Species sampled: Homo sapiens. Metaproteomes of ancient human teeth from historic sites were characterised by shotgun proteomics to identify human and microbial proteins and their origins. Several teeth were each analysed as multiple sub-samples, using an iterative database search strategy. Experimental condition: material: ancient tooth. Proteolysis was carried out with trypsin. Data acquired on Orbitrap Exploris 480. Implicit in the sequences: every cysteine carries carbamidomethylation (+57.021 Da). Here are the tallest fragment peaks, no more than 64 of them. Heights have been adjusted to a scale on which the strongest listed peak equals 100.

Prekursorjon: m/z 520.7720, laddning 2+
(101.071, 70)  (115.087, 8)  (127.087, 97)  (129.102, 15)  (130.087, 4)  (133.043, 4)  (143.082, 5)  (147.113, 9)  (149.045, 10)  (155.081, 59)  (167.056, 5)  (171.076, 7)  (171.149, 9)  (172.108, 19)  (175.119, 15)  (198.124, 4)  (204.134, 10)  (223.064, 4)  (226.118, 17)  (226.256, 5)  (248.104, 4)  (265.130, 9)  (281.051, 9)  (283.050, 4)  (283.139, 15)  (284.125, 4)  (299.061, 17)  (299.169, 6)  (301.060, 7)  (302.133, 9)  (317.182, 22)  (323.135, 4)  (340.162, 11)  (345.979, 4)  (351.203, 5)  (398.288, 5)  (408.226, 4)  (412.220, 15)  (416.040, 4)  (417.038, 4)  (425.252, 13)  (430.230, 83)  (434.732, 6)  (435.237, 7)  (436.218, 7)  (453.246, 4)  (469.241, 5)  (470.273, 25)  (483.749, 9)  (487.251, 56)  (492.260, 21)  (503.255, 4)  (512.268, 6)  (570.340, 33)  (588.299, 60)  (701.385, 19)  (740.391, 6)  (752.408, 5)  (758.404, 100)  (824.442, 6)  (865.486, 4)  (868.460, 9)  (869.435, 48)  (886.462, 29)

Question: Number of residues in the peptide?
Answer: Residue count: 11.

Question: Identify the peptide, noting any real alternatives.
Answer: GPQGLTGP(ox)P(ox)GK, probability 90%

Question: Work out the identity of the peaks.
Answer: 101.071 Imm-Q, 127.087 a2, 129.102 y1-H2O, 130.087 y1-NH3, 143.082 internal-GP(ox)-CO, 147.113 y1, 155.081 b2, 171.076 internal-GP(ox), 198.124 internal-PQ-CO, 204.134 y2, 226.118 internal-PQ, 265.130 b3-H2O, 283.139 b3, 284.125 internal-GP(ox)P(ox), 299.169 y3-H2O, 317.182 y3, 323.135 b4-NH3, 340.162 b4, 412.220 y4-H2O, 425.252 a5, 430.230 y4, 434.732 y9-H2O^2+, 435.237 b5-H2O, 436.218 b5-NH3, 453.246 b5, 483.749 y10-NH3^2+, 487.251 y5, 492.260 y10^2+, 588.299 y6, 701.385 y7, 740.391 y8-H2O, 758.404 y8, 868.460 y9-H2O, 869.435 y9-NH3, 886.462 y9

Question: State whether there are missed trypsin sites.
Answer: No site was missed.

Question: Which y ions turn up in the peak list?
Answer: y1, y2, y3, y4, y5, y6, y7, y8, y9 and y10.

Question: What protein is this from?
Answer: Collagen alpha-2(XI) chain (COL11A2, P13942), residues 523 to 533.

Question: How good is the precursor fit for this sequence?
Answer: With a calculated m/z of 520.7722, the error comes to -0.4 ppm.